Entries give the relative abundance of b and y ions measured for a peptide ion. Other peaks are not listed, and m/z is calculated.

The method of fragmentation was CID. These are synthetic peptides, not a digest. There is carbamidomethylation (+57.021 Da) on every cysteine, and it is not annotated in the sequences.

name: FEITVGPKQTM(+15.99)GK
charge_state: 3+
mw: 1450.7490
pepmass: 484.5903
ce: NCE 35
moz: [277.118, 431.726, 531.784, 588.326, 652.848, 653.329]
h: [13, 2, 12, 100, 10, 7]
assignment: ["b_2", "y_8++", "y_10++", "y_11++", "y_12++", "b_12++"]

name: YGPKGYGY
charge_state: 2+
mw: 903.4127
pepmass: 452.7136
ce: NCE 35
moz: [182.081, 221.092, 239.103, 252.134, 318.145, 342.671, 362.177, 371.182, 402.166, 446.240, 459.187, 503.261, 587.282, 666.325, 684.335, 723.346, 741.357]
h: [41, 38, 33, 1, 2, 100, 5, 6, 3, 11, 2, 6, 7, 53, 85, 77, 32]
assignment: ["y_1", "b_2", "y_2", "b_5++", "b_3", "y_6++", "b_7++", "y_7++", "y_3", "b_4", "y_4", "b_5", "y_5", "b_6", "y_6", "b_7", "y_7"]

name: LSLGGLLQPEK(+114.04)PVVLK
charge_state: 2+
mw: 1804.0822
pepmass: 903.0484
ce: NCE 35
moz: [359.265, 428.250, 512.313, 541.334, 555.386, 654.419, 717.938, 746.448, 773.454, 782.477, 797.524, 802.990, 829.996, 846.506, 879.530, 926.567, 1008.572, 1023.620, 1151.678, 1250.710, 1264.762, 1377.846, 1446.832, 1491.889, 1545.900]
h: [2, 2, 2, 5, 11, 5, 2, 5, 1, 18, 5, 7, 1, 8, 1, 2, 2, 100, 17, 7, 16, 1, 1, 1, 4]
assignment: ["y_3", "b_5", "y_8++", "b_6", "y_5", "b_7", "y_12++", "y_13++", "b_14++", "b_8", "y_6", "y_14++", "b_15++", "y_15++", "b_9", "y_7", "b_10", "y_8", "y_9", "b_11", "y_10", "y_11", "b_13", "y_13", "b_14"]

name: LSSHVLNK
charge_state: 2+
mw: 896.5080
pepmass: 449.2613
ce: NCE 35
moz: [147.113, 201.123, 261.156, 305.687, 349.203, 374.240, 376.208, 392.719, 425.214, 473.308, 524.283, 610.367, 637.367, 697.399, 751.410, 784.431]
h: [11, 16, 18, 23, 100, 30, 4, 86, 14, 27, 27, 30, 23, 62, 21, 27]
assignment: ["y_1", "b_2", "y_2", "y_5++", "y_6++", "y_3", "b_7++", "y_7++", "b_4", "y_4", "b_5", "y_5", "b_6", "y_6", "b_7", "y_7"]

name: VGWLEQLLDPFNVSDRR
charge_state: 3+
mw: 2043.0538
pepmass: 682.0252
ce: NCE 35
moz: [331.220, 343.176, 373.699, 447.233, 456.261, 495.759, 533.279, 553.273, 585.303, 609.815, 632.347, 666.357, 713.362, 730.386, 794.908, 826.446, 851.450, 893.459, 935.478, 939.530, 944.489, 973.000, 990.512, 1054.557, 1218.623]
h: [5, 11, 2, 1, 7, 47, 2, 24, 27, 38, 2, 26, 4, 34, 100, 13, 61, 3, 2, 7, 16, 25, 6, 5, 2]
assignment: ["y_2", "b_3", "y_6++", "y_7++", "b_4", "y_8++", "y_4", "y_9++", "b_5", "y_10++", "y_5", "y_11++", "b_6", "y_12++", "y_13++", "b_7", "y_14++", "y_7", "b_16++", "b_8", "y_15++", "y_16++", "y_8", "b_9", "y_10"]

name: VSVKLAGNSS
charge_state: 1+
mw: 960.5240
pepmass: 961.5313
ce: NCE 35
moz: [414.271, 435.183, 527.355, 548.267, 598.392, 655.414, 676.362, 769.457, 775.431, 856.489, 862.463]
h: [16, 4, 56, 14, 59, 35, 42, 43, 37, 100, 7]
assignment: ["b_4", "y_5", "b_5", "y_6", "b_6", "b_7", "y_7", "b_8", "y_8", "b_9", "y_9"]

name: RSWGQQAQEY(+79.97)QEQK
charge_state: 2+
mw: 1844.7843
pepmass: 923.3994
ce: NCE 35
moz: [275.171, 404.214, 430.220, 487.241, 516.705, 532.273, 536.252, 615.300, 616.253, 657.767, 680.282, 708.793, 721.796, 743.358, 775.302, 786.317, 814.395, 845.349, 850.347, 904.345, 942.454, 1032.403, 1071.497, 1103.441, 1314.526, 1416.579, 1442.585, 1571.627, 1602.658, 1689.690, 1699.686]
h: [2, 3, 8, 11, 2, 5, 4, 36, 4, 18, 2, 10, 15, 48, 51, 33, 89, 6, 76, 10, 60, 6, 100, 27, 40, 42, 25, 34, 18, 6, 14]
assignment: ["y_2", "y_3", "b_3", "b_4", "y_7++", "y_4", "b_9++", "b_5", "y_9++", "b_10++", "y_10++", "y_11++", "b_11++", "b_6", "y_5", "b_12++", "b_7", "y_13++", "b_13++", "y_6", "b_8", "y_7", "b_9", "y_8", "b_10", "y_11", "b_11", "b_12", "y_12", "y_13", "b_13"]

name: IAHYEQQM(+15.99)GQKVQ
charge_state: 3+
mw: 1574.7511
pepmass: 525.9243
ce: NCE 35
moz: [246.145, 322.187, 353.681, 371.680, 374.240, 417.711, 435.709, 481.740, 485.251, 502.298, 509.227, 537.737, 546.261, 559.320, 601.767, 614.293, 627.793, 665.814, 696.322, 706.355, 715.348, 731.841, 742.352, 834.414, 870.410]
h: [4, 6, 17, 9, 11, 21, 27, 15, 11, 18, 62, 4, 5, 66, 10, 8, 6, 23, 3, 45, 100, 3, 17, 2, 10]
assignment: ["y_2", "b_3", "y_6++", "b_6++", "y_3", "y_7++", "b_7++", "y_8++", "b_4", "y_4", "b_8++", "b_9++", "y_9++", "y_5", "b_10++", "b_5", "y_10++", "b_11++", "y_11++", "y_6", "b_12++", "y_12++", "b_6", "y_7", "b_7"]

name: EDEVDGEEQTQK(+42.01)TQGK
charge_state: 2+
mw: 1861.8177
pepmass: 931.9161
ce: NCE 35
moz: [332.193, 374.119, 433.241, 473.188, 545.280, 588.215, 603.346, 638.312, 645.236, 695.826, 715.799, 731.405, 745.360, 774.279, 809.881, 832.452, 858.863, 867.395, 903.321, 960.511, 1031.380, 1089.553, 1132.428, 1218.596, 1260.486, 1275.618, 1390.645, 1430.592, 1489.713, 1531.639, 1659.698, 1716.719]
h: [11, 9, 48, 6, 1, 15, 66, 4, 2, 12, 2, 46, 18, 22, 14, 77, 2, 10, 19, 50, 21, 100, 15, 15, 22, 78, 72, 29, 7, 14, 17, 4]
assignment: ["y_3", "b_3", "y_4", "b_4", "y_9++", "b_5", "y_5", "y_11++", "b_6", "y_12++", "b_12++", "y_6", "y_13++", "b_7", "y_14++", "y_7", "b_15++", "y_15++", "b_8", "y_8", "b_9", "y_9", "b_10", "y_10", "b_11", "y_11", "y_12", "b_12", "y_13", "b_13", "b_14", "b_15"]